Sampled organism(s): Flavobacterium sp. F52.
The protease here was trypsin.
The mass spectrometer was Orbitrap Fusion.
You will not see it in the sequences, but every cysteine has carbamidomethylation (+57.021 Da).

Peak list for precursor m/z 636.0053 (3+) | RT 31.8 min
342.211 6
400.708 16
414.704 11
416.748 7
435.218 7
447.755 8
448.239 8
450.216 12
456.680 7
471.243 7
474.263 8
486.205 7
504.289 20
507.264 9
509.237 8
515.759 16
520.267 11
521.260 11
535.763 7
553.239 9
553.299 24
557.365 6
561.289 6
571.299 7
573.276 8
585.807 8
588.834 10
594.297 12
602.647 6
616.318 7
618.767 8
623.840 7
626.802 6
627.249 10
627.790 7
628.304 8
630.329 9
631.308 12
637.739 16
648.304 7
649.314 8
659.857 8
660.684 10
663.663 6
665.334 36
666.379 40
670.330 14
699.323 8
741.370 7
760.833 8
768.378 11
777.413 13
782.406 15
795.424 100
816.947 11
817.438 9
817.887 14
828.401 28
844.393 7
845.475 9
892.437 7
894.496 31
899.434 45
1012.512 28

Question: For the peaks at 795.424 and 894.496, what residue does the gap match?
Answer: Peak-to-peak difference 99.072; matches valine (V), residue mass 99.068.

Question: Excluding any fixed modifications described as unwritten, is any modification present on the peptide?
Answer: None.

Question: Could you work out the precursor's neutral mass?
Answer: Using (m/z − 1.00728) × 3, the mass is 1904.994 Da.

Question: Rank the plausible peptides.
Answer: SAAIHNAYALVEIYKDK [0.99]

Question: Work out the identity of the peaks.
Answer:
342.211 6 none
400.708 16 none
414.704 11 b8^2
416.748 7 none
435.218 7 none
447.755 8 y7^2
448.239 8 none
450.216 12 b9^2
456.680 7 none
471.243 7 none
474.263 8 none
486.205 7 int. HNAY
504.289 20 y8^2
507.264 9 none
509.237 8 none
515.759 16 none
520.267 11 none
521.260 11 none
535.763 7 none
553.239 9 none
553.299 24 y4
557.365 6 none
561.289 6 none
571.299 7 none
573.276 8 none
585.807 8 none
588.834 10 none
594.297 12 b6
602.647 6 none
616.318 7 none
618.767 8 none
623.840 7 none
626.802 6 none
627.249 10 none
627.790 7 none
628.304 8 none
630.329 9 prec-17^3
631.308 12 none
637.739 16 none
648.304 7 b7-17
649.314 8 none
659.857 8 none
660.684 10 none
663.663 6 none
665.334 36 b7
666.379 40 y5
670.330 14 none
699.323 8 none
741.370 7 none
760.833 8 none
768.378 11 none
777.413 13 y6-18
782.406 15 y13^2
795.424 100 y6
816.947 11 none
817.438 9 none
817.887 14 none
828.401 28 b8
844.393 7 none
845.475 9 none
892.437 7 none
894.496 31 y7
899.434 45 b9
1012.512 28 b10

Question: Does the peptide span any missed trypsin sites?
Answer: missed=1; after K15.

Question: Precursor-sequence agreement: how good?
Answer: A theoretical m/z of 636.0071 puts the error at -2.9 ppm.

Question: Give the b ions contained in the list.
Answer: b6, b7, b8, b9 and b10.